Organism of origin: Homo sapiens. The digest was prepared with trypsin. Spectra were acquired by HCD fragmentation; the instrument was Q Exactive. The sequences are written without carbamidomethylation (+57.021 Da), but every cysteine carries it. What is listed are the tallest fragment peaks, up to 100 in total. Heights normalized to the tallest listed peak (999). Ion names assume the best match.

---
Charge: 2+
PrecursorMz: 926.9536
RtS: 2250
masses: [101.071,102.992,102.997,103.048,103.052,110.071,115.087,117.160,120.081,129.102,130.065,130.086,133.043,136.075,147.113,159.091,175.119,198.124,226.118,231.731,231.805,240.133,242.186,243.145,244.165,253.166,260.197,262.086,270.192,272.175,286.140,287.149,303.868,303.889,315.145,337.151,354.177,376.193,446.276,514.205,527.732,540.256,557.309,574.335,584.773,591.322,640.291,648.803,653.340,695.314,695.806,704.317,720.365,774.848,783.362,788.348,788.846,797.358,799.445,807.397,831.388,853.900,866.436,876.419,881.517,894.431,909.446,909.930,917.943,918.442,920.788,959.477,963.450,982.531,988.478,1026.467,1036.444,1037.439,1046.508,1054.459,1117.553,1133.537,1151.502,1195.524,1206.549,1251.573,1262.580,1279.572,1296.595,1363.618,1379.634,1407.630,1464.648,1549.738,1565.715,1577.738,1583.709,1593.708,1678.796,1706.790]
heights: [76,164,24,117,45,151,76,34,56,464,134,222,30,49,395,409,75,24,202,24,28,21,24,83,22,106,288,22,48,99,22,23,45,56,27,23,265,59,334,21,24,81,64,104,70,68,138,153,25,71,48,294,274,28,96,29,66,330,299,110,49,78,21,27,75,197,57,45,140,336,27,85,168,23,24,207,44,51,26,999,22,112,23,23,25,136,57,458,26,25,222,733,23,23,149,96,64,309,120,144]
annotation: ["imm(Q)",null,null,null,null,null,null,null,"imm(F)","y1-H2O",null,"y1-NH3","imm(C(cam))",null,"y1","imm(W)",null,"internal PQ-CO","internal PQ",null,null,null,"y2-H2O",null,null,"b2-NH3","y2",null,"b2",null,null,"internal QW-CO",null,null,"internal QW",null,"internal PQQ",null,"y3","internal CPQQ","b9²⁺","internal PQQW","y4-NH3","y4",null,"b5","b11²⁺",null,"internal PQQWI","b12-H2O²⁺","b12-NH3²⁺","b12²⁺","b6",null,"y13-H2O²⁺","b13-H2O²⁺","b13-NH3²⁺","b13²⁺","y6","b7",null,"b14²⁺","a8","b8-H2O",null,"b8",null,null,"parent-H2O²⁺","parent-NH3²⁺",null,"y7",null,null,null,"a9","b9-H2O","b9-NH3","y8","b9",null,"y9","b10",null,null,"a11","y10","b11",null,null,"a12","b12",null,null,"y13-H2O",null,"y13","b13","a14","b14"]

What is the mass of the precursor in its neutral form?
1851.893 Da, which is the difference m/z − 1.00728 multiplied by 2.

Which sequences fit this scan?
LRSSFESSCPQQWIK [secure]

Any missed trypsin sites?
1, namely after R2.

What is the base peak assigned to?
m/z 1054.459 is identified as b9, representing the first 9 residues (LRSSFESSC), charge 1+.

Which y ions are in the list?
y1, y2, y3, y4, y6, y7, y8, y9, y10 and y13.

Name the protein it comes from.
Cytochrome c oxidase assembly factor 6 homolog (COA6, Q5JTJ3), residues 82 to 96.